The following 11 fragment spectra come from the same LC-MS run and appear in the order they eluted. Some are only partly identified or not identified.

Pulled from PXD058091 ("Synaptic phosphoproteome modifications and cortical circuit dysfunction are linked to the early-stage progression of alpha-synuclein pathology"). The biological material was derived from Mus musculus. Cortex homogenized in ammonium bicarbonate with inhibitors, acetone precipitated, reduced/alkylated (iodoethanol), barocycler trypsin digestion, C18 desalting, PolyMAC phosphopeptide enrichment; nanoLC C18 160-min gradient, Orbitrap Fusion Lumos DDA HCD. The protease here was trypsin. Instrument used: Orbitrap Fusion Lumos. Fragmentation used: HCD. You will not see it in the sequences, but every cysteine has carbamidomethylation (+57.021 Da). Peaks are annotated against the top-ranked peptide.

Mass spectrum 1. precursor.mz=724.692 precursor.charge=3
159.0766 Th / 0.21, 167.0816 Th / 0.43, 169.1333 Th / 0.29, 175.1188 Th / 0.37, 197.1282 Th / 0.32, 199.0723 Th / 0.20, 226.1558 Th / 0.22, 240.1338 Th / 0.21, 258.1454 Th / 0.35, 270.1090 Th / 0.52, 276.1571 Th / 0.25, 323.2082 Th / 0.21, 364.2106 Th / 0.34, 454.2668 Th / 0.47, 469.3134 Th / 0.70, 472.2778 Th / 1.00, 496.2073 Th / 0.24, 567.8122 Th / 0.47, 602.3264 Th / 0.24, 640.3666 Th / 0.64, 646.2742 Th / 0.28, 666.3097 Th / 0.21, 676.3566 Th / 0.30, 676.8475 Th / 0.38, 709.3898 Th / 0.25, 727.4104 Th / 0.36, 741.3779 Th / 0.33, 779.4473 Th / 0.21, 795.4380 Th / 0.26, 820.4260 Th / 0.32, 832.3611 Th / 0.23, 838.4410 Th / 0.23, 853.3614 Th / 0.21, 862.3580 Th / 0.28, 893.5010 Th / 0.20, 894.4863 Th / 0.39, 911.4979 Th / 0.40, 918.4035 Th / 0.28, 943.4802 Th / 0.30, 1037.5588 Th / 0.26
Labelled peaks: {"b2": 159.0766, "y2-H2O": 258.1454, "b3-H2O": 270.1090, "y2": 276.1571, "y4-H2O": 454.2668, "y4": 472.2778, "y6": 640.3666, "y7-H3PO4": 709.3898, "b7": 741.3779, "b8-H2O": 820.4260, "b8": 838.4410, "y8-NH3": 918.4035}
Peptide: ASEPVKEPVQTAQS[+79.9663]PAPVEK
Confidence: low, 55%
Other candidates: ASEPVKEPVQT[+79.9663]AQSPAPVEK [very low, 35%]
Precursor neutral mass: 2171.054 Da

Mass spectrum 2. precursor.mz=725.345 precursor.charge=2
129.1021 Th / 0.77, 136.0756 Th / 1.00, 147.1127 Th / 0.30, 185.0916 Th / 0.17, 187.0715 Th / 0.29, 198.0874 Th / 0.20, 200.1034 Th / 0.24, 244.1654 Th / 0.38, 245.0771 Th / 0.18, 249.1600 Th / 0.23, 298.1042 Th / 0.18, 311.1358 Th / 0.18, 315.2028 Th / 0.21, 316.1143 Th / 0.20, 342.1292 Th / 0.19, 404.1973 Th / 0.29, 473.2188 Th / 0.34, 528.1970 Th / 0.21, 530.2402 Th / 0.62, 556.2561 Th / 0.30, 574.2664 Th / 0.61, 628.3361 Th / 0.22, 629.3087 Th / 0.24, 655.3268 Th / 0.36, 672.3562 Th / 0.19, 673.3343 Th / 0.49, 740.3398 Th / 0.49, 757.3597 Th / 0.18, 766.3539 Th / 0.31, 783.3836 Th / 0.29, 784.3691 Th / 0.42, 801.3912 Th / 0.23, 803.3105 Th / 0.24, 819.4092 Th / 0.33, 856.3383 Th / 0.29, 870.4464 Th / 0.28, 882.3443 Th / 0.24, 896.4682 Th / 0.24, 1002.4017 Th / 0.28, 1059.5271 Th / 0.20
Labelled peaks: {"y1-H2O": 129.1021, "y1": 147.1127}
Peptide: DSDELKSWVNEK
Confidence: low, 60%
Other candidates: none in contention
Precursor neutral mass: 1448.675 Da

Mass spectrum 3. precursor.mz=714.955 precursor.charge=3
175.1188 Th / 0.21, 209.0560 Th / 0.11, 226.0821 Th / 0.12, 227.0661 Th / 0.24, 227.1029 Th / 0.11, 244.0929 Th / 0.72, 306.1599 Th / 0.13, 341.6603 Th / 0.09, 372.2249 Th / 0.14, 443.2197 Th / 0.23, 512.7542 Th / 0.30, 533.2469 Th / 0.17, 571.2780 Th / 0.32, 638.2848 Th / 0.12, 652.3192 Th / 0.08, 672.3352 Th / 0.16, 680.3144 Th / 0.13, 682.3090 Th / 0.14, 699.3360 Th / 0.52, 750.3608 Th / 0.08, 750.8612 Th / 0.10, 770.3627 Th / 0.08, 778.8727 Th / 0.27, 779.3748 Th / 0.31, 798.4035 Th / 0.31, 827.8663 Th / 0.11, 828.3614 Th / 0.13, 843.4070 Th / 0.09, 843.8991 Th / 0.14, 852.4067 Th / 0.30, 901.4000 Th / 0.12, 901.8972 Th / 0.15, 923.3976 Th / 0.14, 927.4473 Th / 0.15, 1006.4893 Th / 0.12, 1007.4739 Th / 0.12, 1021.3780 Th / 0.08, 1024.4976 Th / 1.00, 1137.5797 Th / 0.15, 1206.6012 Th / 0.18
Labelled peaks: {"y1": 175.1188, "b2-H2O": 226.0821, "b2-NH3": 227.0661, "internal PE": 227.1029, "b2": 244.0929, "y2": 306.1599, "y5-NH3^2+": 341.6603, "y3": 443.2197, "y8^2+": 512.7542, "y4": 571.2780, "y11-H3PO4^2+": 672.3352, "y5-NH3": 682.3090, "y5": 699.3360, "y6": 798.4035, "y14-H3PO4^2+": 827.8663, "y14-H3PO4^2+ M+1": 828.3614, "y15-H3PO4^2+": 901.4000, "y15-H3PO4^2+ M+1": 901.8972, "y7": 927.4473, "y8-H2O": 1006.4893, "y8-NH3": 1007.4739, "b9-H3PO4": 1021.3780, "y8": 1024.4976, "y9": 1137.5797, "y10-H3PO4": 1206.6012}
Peptide: DQFGS[+79.9663]SHS[+79.9663]LPEVQQHMR
Confidence: moderate, 65%
Other candidates: DQFGSS[+79.9663]HS[+79.9663]LPEVQQHMR [very low, 30%]
Precursor neutral mass: 2141.843 Da

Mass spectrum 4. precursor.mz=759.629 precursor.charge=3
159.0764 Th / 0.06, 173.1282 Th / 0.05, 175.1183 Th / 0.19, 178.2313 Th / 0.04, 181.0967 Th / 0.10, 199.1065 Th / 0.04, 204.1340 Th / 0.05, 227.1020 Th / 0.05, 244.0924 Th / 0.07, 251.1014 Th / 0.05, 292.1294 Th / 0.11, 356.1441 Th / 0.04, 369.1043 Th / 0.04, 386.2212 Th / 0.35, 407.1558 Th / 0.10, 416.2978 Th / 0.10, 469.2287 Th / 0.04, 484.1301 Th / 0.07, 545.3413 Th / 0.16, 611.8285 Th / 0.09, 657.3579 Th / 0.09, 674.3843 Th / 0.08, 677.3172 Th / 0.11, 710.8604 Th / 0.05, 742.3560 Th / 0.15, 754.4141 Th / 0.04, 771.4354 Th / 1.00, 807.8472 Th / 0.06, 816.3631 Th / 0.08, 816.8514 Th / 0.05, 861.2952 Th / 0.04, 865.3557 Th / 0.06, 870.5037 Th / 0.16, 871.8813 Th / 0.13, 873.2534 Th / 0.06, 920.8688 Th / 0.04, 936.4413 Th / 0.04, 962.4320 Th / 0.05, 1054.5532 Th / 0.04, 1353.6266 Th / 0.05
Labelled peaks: {"b2": 159.0764, "y1": 175.1183, "internal PE-CO": 199.1065, "internal PE": 227.1020, "internal QD": 244.0924, "internal YQ": 292.1294, "internal PEE": 356.1441, "y6^2+": 386.2212, "internal YQD": 407.1558, "y3": 416.2978, "internal PEEL": 469.2287, "y4": 545.3413, "y5-NH3": 657.3579, "y5": 674.3843, "y6-NH3": 754.4141, "y6": 771.4354, "y14-H3PO4^2+": 865.3557, "y7": 870.5037, "y9-H3PO4": 1054.5532}
Peptide: SAYQDYDS[+79.9663]DS[+79.9663]DVPEELKR
Confidence: low, 50%
Other candidates: SAYQDY[+79.9663]DSDS[+79.9663]DVPEELKR [very low, 30%]; SAYQDY[+79.9663]DS[+79.9663]DSDVPEELKR [very low, 10%]
Precursor neutral mass: 2275.865 Da

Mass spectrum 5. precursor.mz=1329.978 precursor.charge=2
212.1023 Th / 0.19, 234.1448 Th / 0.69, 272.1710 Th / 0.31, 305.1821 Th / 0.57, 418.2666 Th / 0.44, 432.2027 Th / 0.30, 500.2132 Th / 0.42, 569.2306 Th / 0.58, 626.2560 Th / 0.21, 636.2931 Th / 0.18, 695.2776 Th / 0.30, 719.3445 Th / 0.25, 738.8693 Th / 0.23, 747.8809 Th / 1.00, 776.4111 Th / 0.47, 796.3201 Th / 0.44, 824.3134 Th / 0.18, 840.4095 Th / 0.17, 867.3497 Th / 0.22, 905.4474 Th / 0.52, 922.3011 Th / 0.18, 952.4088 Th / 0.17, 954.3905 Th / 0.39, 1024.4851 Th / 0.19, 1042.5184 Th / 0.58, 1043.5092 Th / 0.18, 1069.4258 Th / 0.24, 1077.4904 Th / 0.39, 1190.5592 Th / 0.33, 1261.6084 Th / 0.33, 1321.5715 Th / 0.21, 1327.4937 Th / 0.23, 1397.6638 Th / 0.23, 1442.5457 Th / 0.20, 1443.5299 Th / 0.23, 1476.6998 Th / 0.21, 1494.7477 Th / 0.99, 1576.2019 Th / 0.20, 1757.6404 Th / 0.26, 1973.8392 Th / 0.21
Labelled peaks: {"y2": 272.1710, "y3": 432.2027, "y5": 636.2931, "y6": 796.3201, "y7": 867.3497, "y8": 954.3905, "y9": 1069.4258, "y11": 1327.4937, "y12": 1442.5457, "y15": 1757.6404}
Peptide: VCGPSSS[+79.9663]FGEEDEEDSACGFCPR
Confidence: very low, 35%
Other candidates: VCGPSS[+79.9663]SFGEEDEEDSACGFCPR [very low, 30%]; VCGPS[+79.9663]SSFGEEDEEDSACGFCPR [very low, 25%]
Precursor neutral mass: 2657.941 Da

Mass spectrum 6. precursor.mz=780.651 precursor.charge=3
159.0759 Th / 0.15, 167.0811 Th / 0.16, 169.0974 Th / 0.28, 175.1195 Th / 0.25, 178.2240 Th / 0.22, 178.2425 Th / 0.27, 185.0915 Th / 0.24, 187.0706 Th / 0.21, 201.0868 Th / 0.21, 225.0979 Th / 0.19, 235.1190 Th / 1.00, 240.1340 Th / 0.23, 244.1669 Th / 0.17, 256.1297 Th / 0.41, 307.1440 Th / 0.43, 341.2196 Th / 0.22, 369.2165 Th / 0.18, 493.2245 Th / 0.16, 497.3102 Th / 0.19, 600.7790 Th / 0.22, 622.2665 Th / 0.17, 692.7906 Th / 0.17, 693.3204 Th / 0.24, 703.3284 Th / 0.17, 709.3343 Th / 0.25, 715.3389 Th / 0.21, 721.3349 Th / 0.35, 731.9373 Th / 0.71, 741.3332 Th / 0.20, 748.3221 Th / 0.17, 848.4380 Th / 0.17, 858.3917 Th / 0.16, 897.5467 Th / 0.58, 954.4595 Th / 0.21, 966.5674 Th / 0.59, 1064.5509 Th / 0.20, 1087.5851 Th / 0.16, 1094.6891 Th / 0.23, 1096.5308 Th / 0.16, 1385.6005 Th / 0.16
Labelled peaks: {"b2": 235.1190, "internal PTG": 256.1297, "y2": 307.1440, "y3": 493.2245, "y10^2+": 600.7790, "y4": 622.2665, "b13-H3PO4^2+": 692.7906, "y5-H2O": 703.3284, "y5": 721.3349}
Peptide: HPS[+79.9663]IETLDS[+79.9663]PTGSHVEWCK
Confidence: low, 55%
Other candidates: HPSIET[+79.9663]LDS[+79.9663]PTGSHVEWCK [very low, 20%]; HPS[+79.9663]IET[+79.9663]LDSPTGSHVEWCK [very low, 10%]
Precursor neutral mass: 2338.931 Da

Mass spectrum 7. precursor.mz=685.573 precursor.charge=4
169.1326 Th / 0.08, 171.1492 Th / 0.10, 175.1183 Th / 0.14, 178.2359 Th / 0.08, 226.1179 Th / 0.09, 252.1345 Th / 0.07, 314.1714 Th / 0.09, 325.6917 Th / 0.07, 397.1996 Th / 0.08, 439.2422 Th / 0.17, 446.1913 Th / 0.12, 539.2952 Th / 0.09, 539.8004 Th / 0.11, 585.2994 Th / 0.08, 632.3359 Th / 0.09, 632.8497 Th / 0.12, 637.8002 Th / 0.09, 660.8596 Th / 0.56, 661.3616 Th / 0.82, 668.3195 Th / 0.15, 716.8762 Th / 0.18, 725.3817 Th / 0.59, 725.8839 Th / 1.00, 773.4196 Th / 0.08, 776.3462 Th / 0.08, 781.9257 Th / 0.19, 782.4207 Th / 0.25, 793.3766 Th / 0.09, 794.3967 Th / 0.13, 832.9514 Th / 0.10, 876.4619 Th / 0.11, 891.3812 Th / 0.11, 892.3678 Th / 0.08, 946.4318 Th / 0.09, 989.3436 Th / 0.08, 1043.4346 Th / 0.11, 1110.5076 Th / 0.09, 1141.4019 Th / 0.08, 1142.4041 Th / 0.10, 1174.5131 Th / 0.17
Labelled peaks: {"y1": 175.1183, "y7^2+": 439.2422, "b8-H3PO4^2+": 446.1913, "y9^2+": 539.2952, "y9^2+ M+1": 539.8004, "y12^2+": 660.8596, "y12^2+ M+1": 661.3616, "y13-NH3^2+": 716.8762, "y13^2+": 725.3817, "y13^2+ M+1": 725.8839, "y6-NH3": 773.4196, "b7-H3PO4": 776.3462, "y14^2+": 781.9257, "y14^2+ M+1": 782.4207, "b8-H3PO4": 891.3812, "b8": 989.3436}
Peptide: RNS[+79.9663]VGS[+79.9663]LDSTIEGSVISSPRPHQR
Confidence: high, 90%
Other candidates: none in contention
Modified residues: phosphorylation on S3 and phosphorylation on S6
Intensity explained: 66%
Precursor neutral mass: 2738.263 Da
Stretches of unproven order: R1-D8, S9-T10, G13-V15, I16-S17, S18-Q23

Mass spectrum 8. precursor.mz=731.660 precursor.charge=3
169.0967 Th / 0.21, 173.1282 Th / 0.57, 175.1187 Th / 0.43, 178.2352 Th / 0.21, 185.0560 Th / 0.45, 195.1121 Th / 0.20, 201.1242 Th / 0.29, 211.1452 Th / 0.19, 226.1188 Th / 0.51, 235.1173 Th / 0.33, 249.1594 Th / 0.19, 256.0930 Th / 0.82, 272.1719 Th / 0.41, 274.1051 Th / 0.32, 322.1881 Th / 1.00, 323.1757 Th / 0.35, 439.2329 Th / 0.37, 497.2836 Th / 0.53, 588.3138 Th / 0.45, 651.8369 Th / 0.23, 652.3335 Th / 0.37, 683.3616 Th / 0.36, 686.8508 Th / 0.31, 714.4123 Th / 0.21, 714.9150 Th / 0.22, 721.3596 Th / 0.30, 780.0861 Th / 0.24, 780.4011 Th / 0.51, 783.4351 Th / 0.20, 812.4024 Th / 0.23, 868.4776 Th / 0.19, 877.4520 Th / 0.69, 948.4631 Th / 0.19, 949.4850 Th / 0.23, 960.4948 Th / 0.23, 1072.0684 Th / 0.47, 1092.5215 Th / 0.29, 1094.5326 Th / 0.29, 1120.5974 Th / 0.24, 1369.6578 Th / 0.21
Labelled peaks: {"y1": 175.1187, "b2-H2O": 185.0560, "b3-H2O": 256.0930, "b3": 274.1051, "y2": 322.1881, "y11^2+": 651.8369, "y5": 683.3616, "y7": 948.4631, "y9": 1092.5215}
Peptide: DSAYISSS[+79.9663]PLGSHQVFDFR
Confidence: very low, 35%
Other candidates: DSAYIS[+79.9663]SSPLGSHQVFDFR [very low, 35%]; DSAYISS[+79.9663]SPLGSHQVFDFR [very low, 15%]
Precursor neutral mass: 2191.958 Da

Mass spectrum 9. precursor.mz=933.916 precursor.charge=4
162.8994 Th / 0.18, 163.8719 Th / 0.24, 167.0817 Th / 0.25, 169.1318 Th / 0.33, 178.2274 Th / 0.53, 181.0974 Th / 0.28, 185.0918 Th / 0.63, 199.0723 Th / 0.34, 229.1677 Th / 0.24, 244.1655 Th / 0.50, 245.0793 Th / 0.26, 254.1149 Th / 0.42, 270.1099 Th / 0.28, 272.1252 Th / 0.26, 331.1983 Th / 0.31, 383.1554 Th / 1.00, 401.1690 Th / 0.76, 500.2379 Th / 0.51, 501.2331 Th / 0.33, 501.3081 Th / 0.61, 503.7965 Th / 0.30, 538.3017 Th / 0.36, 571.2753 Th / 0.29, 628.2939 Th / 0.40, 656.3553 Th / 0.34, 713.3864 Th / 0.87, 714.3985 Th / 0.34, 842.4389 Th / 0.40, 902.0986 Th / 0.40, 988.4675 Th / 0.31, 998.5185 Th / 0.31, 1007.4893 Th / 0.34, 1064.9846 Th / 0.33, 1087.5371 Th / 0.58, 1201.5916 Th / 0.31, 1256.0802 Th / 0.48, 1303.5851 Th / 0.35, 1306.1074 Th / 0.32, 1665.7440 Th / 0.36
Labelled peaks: {"b2-H2O": 167.0817, "b2": 185.0918, "y2": 244.1655, "internal DE": 245.0793, "b3-H2O": 254.1149, "internal PDG": 270.1099, "b3": 272.1252, "y3": 331.1983, "b4-H2O": 383.1554, "b4": 401.1690, "b5": 500.2379, "y5": 501.3081, "b6": 571.2753, "b7": 628.2939, "y7": 713.3864, "y20^2+": 1064.9846}
Peptide: [+42.0106]-AASEVAGLGAGTPS[+79.9663]PSESSALCASKSDES[+79.9663]LPDGLSPK
Confidence: very low, 10%
Other candidates: [+42.0106]-AASEVAGLGAGTPS[+79.9663]PSESS[+79.9663]ALCASKSDESLPDGLSPK [very low, 10%]; [+42.0106]-AASEVAGLGAGTPS[+79.9663]PSESSALCASKS[+79.9663]DESLPDGLSPK [very low, 10%]; [+42.0106]-AASEVAGLGAGT[+79.9663]PSPSESSALCASKSDES[+79.9663]LPDGLSPK [very low, 5%]
Precursor neutral mass: 3731.635 Da

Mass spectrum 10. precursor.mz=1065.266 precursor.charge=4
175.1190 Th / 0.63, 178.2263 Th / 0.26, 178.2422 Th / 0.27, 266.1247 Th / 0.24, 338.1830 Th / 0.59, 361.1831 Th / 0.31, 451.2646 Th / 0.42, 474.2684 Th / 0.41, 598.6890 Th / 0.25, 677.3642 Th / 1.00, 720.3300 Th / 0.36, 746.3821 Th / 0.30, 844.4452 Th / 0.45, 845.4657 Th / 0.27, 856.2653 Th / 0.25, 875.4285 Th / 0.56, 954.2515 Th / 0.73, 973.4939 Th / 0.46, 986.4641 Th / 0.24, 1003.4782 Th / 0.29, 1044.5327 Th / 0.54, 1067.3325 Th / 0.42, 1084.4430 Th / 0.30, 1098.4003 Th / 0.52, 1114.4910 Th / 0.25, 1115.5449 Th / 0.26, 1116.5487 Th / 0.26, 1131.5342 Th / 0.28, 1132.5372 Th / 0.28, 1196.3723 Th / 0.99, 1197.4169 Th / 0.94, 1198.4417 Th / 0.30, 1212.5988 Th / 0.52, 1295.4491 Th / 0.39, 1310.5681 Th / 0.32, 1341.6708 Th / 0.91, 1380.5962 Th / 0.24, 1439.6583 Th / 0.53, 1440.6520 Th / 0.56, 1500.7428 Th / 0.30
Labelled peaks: {"y1": 175.1190, "y3": 361.1831, "y4": 474.2684, "y7": 844.4452, "y8": 973.4939, "y9": 1044.5327}
Peptide: IALALNKVDGPDVALKDSDQVAQSDGEES[+79.9663]PAAEEQLLGER
Confidence: very low, 35%
Other candidates: IALALNKVDGPDVALKDS[+79.9663]DQVAQSDGEESPAAEEQLLGER [very low, 15%]; IALALNKVDGPDVALKDSDQVAQS[+79.9663]DGEESPAAEEQLLGER [very low, 10%]
Precursor neutral mass: 4257.035 Da

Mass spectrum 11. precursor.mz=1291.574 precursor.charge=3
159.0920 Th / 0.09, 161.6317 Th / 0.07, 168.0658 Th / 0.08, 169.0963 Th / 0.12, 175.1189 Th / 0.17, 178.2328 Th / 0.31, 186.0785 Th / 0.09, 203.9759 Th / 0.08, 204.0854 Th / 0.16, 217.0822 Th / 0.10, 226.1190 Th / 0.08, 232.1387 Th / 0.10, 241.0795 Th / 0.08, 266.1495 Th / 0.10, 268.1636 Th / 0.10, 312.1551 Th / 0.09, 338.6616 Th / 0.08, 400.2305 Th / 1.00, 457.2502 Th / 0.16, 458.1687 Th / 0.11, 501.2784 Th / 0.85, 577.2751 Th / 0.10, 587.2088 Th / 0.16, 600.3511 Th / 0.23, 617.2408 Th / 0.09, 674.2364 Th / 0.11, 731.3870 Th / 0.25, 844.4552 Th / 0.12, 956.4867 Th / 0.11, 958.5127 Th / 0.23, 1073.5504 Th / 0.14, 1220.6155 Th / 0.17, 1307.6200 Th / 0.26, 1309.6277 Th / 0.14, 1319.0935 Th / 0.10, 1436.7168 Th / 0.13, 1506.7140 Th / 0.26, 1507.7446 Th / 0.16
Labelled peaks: {"imm. W": 159.0920, "internal PA": 169.0963, "y1": 175.1189, "b2": 217.0822, "internal PAG": 226.1190, "y2": 232.1387, "b3-H2O": 312.1551, "y4": 400.2305, "internal PACE": 458.1687, "y5": 501.2784, "internal PACEE": 587.2088, "y6": 600.3511, "y7": 731.3870, "y8": 844.4552, "y9": 958.5127, "y10": 1073.5504, "y11": 1220.6155, "y12": 1307.6200, "y14": 1506.7140}
Peptide: TDIPACEES[+79.9663]PTPTLEEVCAWAQSFDNLMVTPAGR
Confidence: low, 60%
Other candidates: TDIPACEESPT[+79.9663]PTLEEVCAWAQSFDNLMVTPAGR [very low, 20%]
Precursor neutral mass: 3871.700 Da